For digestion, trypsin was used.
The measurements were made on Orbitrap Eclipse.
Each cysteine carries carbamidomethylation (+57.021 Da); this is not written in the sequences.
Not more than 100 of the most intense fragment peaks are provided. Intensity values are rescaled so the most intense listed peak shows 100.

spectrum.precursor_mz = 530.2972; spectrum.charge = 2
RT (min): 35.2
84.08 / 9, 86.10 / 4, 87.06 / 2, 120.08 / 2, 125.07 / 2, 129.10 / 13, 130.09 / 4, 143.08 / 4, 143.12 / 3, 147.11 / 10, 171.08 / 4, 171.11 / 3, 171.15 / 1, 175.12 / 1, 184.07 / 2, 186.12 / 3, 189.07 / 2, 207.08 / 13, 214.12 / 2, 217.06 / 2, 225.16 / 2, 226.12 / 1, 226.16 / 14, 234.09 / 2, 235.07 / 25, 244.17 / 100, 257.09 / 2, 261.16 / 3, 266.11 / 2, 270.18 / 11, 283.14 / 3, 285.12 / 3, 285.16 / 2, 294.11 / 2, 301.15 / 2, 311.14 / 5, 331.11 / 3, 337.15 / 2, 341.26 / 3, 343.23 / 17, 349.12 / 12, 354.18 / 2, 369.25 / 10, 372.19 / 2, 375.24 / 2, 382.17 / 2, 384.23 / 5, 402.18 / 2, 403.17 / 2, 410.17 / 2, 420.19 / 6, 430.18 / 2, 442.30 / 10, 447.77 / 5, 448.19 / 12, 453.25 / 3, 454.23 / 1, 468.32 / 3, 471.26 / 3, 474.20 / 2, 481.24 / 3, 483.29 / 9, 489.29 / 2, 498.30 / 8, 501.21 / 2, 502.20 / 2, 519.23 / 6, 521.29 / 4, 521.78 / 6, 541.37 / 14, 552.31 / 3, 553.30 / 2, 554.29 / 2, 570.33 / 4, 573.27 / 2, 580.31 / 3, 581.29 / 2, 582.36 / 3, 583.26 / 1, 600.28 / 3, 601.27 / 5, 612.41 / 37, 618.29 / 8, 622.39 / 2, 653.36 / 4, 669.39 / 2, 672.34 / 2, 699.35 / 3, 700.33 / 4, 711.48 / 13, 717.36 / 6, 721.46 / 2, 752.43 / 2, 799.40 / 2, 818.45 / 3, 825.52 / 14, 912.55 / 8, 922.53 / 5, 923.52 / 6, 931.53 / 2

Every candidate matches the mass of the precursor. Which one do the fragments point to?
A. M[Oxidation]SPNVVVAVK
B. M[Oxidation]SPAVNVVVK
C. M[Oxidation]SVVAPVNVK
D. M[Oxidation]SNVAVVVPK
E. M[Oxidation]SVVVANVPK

Selected: D, M[Oxidation]SNVAVVVPK. A count of matched b and y ions gives 4 for A, 5 for B, 4 for C, 15 for D and 7 for E.

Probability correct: 0.99
Fragment assignments: 147.11 (y1), 244.17 (y2), 343.23 (y3), 442.30 (y4), 541.37 (y5), 612.41 (y6), 711.48 (y7), 825.52 (y8), 912.55 (y9), 235.07 (b2), 349.12 (b3), 448.19 (b4), 519.23 (b5), 618.29 (b6), 717.36 (b7), 129.10 (y1-H2O), 130.09 (y1-NH3), 226.16 (y2-H2O), 447.77 (y9-H2O++), 171.08 (b2-CH4SO), 217.06 (b2-H2O), 285.12 (b3-CH4SO), 331.11 (b3-H2O), 430.18 (b4-H2O), 501.21 (b5-H2O), 502.20 (b5-NH3), 554.29 (b6-CH4SO), 600.28 (b6-H2O), 601.27 (b6-NH3), 653.36 (b7-CH4SO), 699.35 (b7-H2O), 700.33 (b7-NH3), 752.43 (b8-CH4SO), 799.40 (b8-NH3), 207.08 (a2), 420.19 (a4), 498.30 (parent-CH4SO++), 521.29 (parent-H2O++), 521.78 (parent-NH3++), 143.12 (int. VA-CO), 171.11 (int. VA), 186.12 (int. NV-CO), 214.12 (int. NV), 270.18 (int. VAV), 283.14 (int. SNV-H2O), 285.16 (int. NVA), 301.15 (int. SNV), 369.25 (int. VAVV), 372.19 (int. SNVA), 384.23 (int. NVAV), 84.08 (imm K-NH3), 87.06 (imm N)